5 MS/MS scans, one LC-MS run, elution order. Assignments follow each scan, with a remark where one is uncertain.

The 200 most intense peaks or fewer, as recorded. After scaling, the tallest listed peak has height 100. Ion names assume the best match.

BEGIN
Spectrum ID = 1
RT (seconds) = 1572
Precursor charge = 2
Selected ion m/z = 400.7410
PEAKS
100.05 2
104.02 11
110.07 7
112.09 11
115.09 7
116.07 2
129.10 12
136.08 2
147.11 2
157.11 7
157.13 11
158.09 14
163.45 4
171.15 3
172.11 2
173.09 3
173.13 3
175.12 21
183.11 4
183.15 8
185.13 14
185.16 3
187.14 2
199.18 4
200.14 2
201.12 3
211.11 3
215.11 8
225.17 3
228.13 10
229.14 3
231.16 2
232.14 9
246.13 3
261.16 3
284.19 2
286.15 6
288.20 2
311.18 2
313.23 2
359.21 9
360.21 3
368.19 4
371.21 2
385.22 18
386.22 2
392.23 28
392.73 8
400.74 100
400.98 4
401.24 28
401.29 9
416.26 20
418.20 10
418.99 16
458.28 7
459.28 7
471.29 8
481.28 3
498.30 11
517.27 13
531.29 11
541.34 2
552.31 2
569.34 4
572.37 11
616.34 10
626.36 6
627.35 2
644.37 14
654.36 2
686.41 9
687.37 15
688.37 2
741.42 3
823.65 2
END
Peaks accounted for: 112.09 (imm. R-NH3); 157.11 (y1-H2O); 158.09 (y1-NH3); 175.12 (y1); 215.11 (y2-NH3); 232.14 (y2); 286.15 (y3-NH3); 368.19 (b3-NH3); 385.22 (b3); 386.22 (b3 M+1); 392.23 (parent-NH3^2); 392.73 (parent-NH3^2 M+1); 400.74 (parent^2); 401.24 (parent^2 M+1); 416.26 (y4); 481.28 (b4-NH3); 498.30 (b4); 531.29 (y5); 541.34 (a5); 569.34 (b5); 626.36 (b6); 644.37 (y6)
Sequence: RLDLAGR (more likely than not) / RLDIAGR (less likely) / RIDIAGR (less likely)
Mass alone cannot separate the I and L versions.

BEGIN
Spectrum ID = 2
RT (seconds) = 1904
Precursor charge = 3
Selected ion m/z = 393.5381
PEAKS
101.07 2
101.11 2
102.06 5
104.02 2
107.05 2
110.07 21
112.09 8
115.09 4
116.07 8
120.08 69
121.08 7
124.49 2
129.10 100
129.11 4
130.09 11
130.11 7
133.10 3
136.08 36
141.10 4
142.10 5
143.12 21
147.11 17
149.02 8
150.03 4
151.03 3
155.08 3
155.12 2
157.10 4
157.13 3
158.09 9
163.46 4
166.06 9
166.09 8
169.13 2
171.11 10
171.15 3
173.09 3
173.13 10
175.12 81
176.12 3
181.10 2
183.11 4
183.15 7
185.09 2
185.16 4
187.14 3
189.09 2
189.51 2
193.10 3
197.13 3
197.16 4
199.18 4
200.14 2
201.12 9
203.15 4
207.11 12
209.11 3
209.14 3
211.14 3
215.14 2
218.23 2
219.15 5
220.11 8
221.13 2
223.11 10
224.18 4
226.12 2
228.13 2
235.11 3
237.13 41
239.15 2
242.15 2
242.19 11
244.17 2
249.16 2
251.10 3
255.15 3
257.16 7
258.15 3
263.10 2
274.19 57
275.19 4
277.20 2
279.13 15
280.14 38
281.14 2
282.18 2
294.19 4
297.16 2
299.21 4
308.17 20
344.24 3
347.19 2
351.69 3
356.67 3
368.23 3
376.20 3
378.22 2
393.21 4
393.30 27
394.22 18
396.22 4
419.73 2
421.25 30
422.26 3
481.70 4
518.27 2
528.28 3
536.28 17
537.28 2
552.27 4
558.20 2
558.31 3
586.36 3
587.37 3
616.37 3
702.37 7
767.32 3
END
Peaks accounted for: 101.11 (a1); 112.09 (imm. R-NH3); 120.08 (imm. F); 121.08 (imm. F M+1); 129.11 (imm. R); 141.10 (b3-H2O^2); 158.09 (y1-NH3); 175.12 (y1); 176.12 (y1 M+1); 224.18 (b2-H2O); 242.19 (b2); 257.16 (y2-NH3); 274.19 (y2); 275.19 (y2 M+1); 282.18 (b3-NH3); 299.21 (b3); 396.22 (b4-NH3); 421.25 (y3); 422.26 (y3 M+1); 518.27 (y4-H2O); 528.28 (b5); 536.28 (y4); 537.28 (y4 M+1)
Sequence: KLGNDNDFVR via the M+1 peak (almost certain)

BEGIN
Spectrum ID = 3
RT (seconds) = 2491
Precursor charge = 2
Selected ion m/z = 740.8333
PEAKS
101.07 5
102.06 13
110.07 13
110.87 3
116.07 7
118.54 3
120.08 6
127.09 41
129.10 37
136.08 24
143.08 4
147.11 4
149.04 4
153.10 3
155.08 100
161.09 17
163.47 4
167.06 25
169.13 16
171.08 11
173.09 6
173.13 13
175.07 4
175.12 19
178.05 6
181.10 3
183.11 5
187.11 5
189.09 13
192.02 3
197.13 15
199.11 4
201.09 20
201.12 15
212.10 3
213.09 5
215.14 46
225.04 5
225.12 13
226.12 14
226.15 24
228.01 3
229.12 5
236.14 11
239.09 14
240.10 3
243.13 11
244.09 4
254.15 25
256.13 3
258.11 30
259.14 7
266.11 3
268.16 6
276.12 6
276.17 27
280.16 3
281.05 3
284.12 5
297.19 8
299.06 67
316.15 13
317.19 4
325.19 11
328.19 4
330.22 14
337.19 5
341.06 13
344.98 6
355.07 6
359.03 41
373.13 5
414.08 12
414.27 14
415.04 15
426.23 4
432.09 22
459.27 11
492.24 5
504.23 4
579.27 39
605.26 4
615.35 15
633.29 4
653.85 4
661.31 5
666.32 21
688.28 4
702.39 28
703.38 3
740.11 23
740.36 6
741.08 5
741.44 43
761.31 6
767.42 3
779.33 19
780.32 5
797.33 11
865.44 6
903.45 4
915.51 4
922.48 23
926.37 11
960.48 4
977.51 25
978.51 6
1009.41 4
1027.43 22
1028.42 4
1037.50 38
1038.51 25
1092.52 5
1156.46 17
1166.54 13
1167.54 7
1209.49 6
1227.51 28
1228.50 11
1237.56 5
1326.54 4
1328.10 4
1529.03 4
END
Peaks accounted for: 102.06 (imm. E); 127.09 (a2); 155.08 (b2); 175.12 (y1); 226.15 (a3); 236.14 (b3-H2O); 254.15 (b3); 259.14 (y2-NH3); 268.16 (PVA internal); 276.17 (y2); 297.19 (a4); 325.19 (b4); 492.24 (y4); 579.27 (y5); 605.26 (y10-H2O^2); 666.32 (b7-H2O); 779.33 (y6-H2O); 780.32 (y6-NH3); 797.33 (y6); 926.37 (y7); 1009.41 (y8-H2O); 1027.43 (y8); 1156.46 (y9); 1209.49 (y10-H2O); 1227.51 (y10)
Sequence: GPVAETEW(+31.99)SSETR (highly likely)

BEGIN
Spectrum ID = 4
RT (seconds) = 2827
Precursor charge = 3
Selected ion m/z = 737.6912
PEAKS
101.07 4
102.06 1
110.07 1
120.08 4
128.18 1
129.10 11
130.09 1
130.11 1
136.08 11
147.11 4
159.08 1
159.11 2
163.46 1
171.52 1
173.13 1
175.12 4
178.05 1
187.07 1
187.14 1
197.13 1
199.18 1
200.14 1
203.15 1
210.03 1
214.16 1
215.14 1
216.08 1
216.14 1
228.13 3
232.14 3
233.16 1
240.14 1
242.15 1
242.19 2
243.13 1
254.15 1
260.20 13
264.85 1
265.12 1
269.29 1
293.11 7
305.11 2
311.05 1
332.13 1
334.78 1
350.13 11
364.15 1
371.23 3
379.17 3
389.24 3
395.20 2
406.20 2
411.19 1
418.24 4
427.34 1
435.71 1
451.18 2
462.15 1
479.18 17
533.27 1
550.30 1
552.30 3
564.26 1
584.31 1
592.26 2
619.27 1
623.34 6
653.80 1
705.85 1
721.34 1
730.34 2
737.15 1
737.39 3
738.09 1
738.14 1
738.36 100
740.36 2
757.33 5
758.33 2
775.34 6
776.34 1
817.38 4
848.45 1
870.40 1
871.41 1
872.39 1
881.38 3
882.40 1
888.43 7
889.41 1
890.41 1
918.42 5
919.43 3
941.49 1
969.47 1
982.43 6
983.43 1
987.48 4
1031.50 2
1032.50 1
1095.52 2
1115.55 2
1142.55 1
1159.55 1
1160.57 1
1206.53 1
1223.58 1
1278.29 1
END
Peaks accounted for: 101.07 (imm. Q); 175.12 (y1); 200.14 (b2); 232.14 (y2); 379.17 (b7-H2O^2); 418.24 (y4); 435.71 (b8-H2O^2); 533.27 (y5); 757.33 (b7-H2O); 758.33 (b7-H2O M+1); 775.34 (b7); 776.34 (b7 M+1); 817.38 (y8-CH4SO); 870.40 (b8-H2O); 871.41 (b8-H2O M+1); 881.38 (y8); 888.43 (b8); 918.42 (y9-CH4SO); 919.43 (y9-CH4SO M+1); 969.47 (b9-H2O); 982.43 (y9); 983.43 (y9 M+1); 987.48 (b9); 1095.52 (y10); 1115.55 (b10); 1206.53 (y11-NH3); 1223.58 (y11)
Sequence: KAC[+71.0371]NDATLVQITSNM[+15.9949]DSVGR via the M+1 peak (highly likely)

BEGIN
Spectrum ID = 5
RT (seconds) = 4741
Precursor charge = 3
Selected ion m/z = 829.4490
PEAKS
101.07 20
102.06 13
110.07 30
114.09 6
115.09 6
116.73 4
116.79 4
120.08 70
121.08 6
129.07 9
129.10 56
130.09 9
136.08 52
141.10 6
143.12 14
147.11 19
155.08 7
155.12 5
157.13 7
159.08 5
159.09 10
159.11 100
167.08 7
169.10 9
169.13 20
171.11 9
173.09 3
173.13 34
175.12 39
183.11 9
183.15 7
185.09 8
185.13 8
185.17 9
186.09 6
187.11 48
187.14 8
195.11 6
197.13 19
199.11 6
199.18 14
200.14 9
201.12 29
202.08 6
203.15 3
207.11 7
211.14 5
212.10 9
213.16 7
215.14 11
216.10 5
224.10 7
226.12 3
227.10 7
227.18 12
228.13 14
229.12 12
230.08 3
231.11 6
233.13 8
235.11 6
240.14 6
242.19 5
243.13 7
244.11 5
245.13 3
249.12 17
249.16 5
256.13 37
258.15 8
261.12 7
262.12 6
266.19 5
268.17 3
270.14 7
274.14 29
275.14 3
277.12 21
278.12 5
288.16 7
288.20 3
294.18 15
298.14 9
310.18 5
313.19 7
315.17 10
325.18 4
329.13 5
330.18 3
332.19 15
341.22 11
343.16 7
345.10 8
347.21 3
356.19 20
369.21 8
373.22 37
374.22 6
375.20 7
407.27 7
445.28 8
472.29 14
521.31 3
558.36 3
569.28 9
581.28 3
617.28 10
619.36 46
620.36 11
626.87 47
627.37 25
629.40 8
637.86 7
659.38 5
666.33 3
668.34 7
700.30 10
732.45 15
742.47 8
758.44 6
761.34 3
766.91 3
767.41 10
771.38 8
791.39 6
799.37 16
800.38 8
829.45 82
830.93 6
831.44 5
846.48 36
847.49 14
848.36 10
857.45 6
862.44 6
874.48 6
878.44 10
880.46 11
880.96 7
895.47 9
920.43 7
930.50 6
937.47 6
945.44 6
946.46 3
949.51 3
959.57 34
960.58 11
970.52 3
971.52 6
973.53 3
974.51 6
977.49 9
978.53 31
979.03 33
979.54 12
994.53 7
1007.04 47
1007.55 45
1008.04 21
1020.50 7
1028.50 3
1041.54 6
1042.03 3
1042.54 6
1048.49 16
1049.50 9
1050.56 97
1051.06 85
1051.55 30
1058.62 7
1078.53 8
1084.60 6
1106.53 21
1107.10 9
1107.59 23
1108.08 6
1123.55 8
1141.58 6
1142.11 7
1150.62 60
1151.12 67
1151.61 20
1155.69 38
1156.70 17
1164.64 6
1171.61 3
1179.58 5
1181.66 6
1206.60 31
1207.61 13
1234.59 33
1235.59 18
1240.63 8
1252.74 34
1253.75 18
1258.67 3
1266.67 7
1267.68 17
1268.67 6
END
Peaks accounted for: 101.07 (imm. Q); 102.06 (imm. E); 120.08 (imm. F); 121.08 (imm. F M+1); 155.08 (GP internal); 159.11 (a2); 169.10 (b2-H2O); 169.13 (PV-CO internal); 171.11 (PT-CO internal); 173.13 (SI-CO internal); 175.12 (y1); 183.11 (SI-H2O internal); 185.17 (VL-CO internal); 187.11 (b2); 195.11 (PP internal); 197.13 (PV internal); 199.11 (PT internal); 201.12 (SI internal); 213.16 (VL internal); 226.12 (QP internal); 228.13 (y4-NH3^2); 240.14 (ISG-H2O internal); 256.13 (b3-H2O); 258.15 (ISG internal); 270.14 (SIS-H2O internal); 274.14 (b3); 275.14 (b3 M+1); 288.16 (SIS internal); 294.18 (PPV internal); 341.22 (LNI internal); 356.19 (y3-NH3); 369.21 (b4-H2O); 373.22 (y3); 374.22 (y3 M+1); 375.20 (NIF internal); 407.27 (PPVL internal); 472.29 (y4); 521.31 (y9-NH3^2); 619.36 (y5); 620.36 (y5 M+1); 626.87 (y11^2); 627.37 (y11^2 M+1); 732.45 (y6); 767.41 (y21^3); 829.45 (parent^3); 846.48 (y7); 847.49 (y7 M+1); 959.57 (y8); 960.58 (y8 M+1); 977.49 (b10); 978.53 (y17^2); 979.03 (y17^2 M+1); 979.54 (y17^2 M+2); 1007.04 (y18^2); 1007.55 (y18^2 M+1); 1008.04 (y18^2 M+2); 1041.54 (y19-H2O^2); 1050.56 (y19^2); 1051.06 (y19^2 M+1); 1051.55 (y19^2 M+2); 1106.53 (b11); 1107.10 (y20^2); 1107.59 (y20^2 M+1); 1142.11 (y21-NH3^2); 1150.62 (y21^2); 1151.12 (y21^2 M+1); 1151.61 (y21^2 M+2); 1155.69 (y10); 1156.70 (y10 M+1); 1206.60 (a12); 1207.61 (a12 M+1); 1234.59 (b12); 1235.59 (b12 M+1); 1252.74 (y11); 1253.75 (y11 M+1)
Sequence: SVSISGPVVEEQPPVLNIFVPTR and a sodium ion in place of a proton (+21.982 Da), position not fixed by the fragments (highly likely)

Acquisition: Species: Sus scrofa domesticus. Experimental condition: strain: primary endometrial cells; material: extracellular vesicles from cell culture medium; medium: DMEM without fetal bovine serum. Protease for the digest: trypsin. Analysis was carried out on Q Exactive.